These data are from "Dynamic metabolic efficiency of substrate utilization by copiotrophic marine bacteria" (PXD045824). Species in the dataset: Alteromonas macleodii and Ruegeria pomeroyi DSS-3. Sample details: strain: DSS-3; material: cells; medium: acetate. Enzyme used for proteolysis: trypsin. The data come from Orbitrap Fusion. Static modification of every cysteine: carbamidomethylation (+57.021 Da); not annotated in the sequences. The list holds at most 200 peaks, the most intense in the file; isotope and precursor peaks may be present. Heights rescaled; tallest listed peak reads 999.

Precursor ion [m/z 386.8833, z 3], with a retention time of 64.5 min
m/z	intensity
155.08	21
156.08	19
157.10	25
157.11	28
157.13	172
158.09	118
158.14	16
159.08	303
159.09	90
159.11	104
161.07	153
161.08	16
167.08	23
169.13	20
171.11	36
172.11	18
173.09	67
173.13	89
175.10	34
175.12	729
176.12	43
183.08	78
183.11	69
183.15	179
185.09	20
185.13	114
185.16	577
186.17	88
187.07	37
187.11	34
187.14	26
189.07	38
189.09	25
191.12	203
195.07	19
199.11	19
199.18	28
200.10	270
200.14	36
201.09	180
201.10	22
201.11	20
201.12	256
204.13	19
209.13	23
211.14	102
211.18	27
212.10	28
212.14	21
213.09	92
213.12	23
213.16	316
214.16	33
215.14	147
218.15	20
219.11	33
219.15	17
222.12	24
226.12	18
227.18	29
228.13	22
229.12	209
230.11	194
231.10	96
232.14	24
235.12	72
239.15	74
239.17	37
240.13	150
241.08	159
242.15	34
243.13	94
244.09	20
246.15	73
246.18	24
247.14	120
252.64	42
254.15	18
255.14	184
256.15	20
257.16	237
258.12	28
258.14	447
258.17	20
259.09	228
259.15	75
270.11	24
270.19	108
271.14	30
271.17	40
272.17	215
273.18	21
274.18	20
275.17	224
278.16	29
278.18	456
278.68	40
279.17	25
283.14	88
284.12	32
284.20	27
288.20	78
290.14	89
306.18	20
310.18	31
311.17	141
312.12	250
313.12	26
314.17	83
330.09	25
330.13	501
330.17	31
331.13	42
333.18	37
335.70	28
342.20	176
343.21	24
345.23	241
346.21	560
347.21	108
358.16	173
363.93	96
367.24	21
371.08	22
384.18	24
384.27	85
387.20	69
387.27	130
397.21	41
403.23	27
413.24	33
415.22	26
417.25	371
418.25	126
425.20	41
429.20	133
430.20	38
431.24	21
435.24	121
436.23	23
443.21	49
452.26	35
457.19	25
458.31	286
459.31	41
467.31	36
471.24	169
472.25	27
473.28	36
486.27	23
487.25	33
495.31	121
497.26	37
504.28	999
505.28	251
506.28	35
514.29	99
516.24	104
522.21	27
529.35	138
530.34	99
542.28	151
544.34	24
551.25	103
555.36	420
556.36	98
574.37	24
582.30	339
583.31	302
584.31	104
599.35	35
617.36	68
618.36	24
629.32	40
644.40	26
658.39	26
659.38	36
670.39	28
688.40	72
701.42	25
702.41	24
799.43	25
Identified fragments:
ion	m/z
y2	275.17
y3	346.21
y4	417.25
y4(2+)	209.13
y5	504.28
y5(2+)	252.64
y6	617.36
y7	688.40
b2	213.16
b3	342.20
b4	471.24
b5	542.28
y2-H2O	257.16
y2-NH3	258.14
y5-H2O	486.27
y5-NH3	487.25
y6-H2O	599.35
y7-H2O	670.39
y7-H2O(2+)	335.70
y8-H2O	799.43
a2	185.16
a5	514.29
int SAA-H2O	212.10
int SAA	230.11
int AAQ	271.14
int EEA-H2O	312.12
int EAL	314.17
int EEA	330.13
int VEE	358.16
int VEEA	429.20
a2 13C	186.17
b2 13C	214.16
y2-NH3 13C	259.15
int EEA-H2O 13C	313.12
int EEA 13C	331.13
b3 13C	343.21
y3 13C	347.21
y4 13C	418.25
int VEEA 13C	430.20
b4 13C	472.25
y5 13C	505.28
y6 13C	618.36
Matches:
1. LVEEALSAAQK [99%]
Mods: none; Chemical formula: C50H87N13O18; Intensity explained: 38%; Bonds covered: 8 of 10; From protein: enoyl-CoA hydratase (SPO0147, Q5LWT8); Protein positions: 186-196; Species: Ruegeria pomeroyi; Precursor neutral mass: 1157.628 Da; Order not fixed by the main ion series: L1-V2, Q10-K11